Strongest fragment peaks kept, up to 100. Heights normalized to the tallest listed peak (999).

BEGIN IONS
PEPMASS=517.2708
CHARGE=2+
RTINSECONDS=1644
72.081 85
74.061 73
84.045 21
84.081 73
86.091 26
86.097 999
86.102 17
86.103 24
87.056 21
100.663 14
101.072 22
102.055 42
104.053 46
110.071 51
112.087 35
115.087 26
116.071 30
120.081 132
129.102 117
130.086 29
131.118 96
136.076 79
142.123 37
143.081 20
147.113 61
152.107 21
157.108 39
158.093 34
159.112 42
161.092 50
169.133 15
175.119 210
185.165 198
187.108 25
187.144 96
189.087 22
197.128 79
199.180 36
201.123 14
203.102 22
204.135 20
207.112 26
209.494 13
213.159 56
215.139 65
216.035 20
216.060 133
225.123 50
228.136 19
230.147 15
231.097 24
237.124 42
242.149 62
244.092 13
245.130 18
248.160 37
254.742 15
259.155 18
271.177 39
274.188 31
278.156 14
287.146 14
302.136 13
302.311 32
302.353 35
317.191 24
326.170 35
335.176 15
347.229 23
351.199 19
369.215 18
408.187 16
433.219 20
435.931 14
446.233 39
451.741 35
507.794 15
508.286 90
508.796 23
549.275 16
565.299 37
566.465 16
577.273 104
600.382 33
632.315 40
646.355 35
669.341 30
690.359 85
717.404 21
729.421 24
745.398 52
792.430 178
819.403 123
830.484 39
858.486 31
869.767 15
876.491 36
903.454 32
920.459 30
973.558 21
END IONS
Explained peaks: 175.119 (y1), 317.191 (y3), 446.233 (y4), 577.273 (y5), 690.359 (y6), 819.403 (y7), 920.459 (y8), 215.139 (b2), 157.108 (y1-H2O), 158.093 (y1-NH3), 197.128 (b2-H2O), 326.170 (b3-H2O), 187.144 (a2), 74.061 (immonium T), 84.045 (immonium E-H2O), 86.097 (immonium L/I), 102.055 (immonium E), 104.053 (immonium M), 112.087 (immonium R-NH3)
Shortlist:
1. LTELMEAAR, 0.99
Modified residues: none
Calculated monoisotopic mass: 1032.5274 Da
Precursor mass error: -0.3 ppm
Matched intensity: 41%
Bond coverage: 7 of 8
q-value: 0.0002
Protein: Protein 21.1 (QR46_0672, A0A132NZ59)
Species: Giardia duodenalis
Neutral mass: 1032.527 Da
Further peaks fit a co-eluting peptide: RFEGAALLR (2+), giving 433.219 (b3), 600.382 (y6), 632.315 (b6), 729.421 (y7), 745.398 (b7), 858.486 (b8), 876.491 (y8)

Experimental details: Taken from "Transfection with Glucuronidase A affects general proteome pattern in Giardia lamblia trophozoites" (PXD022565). This sample is of Giardia duodenalis assemblage B origin. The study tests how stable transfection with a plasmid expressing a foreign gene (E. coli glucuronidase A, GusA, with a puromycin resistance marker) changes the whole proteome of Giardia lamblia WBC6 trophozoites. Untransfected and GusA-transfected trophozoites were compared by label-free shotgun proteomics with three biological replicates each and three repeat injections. The sample: strain: WBC6; material: trophozoites; genotype: wild type (untransfected); medium: modified TYI-S-33. Proteolysis was carried out with trypsin. Spectra from Q Exactive HF, fragmentation method HCD.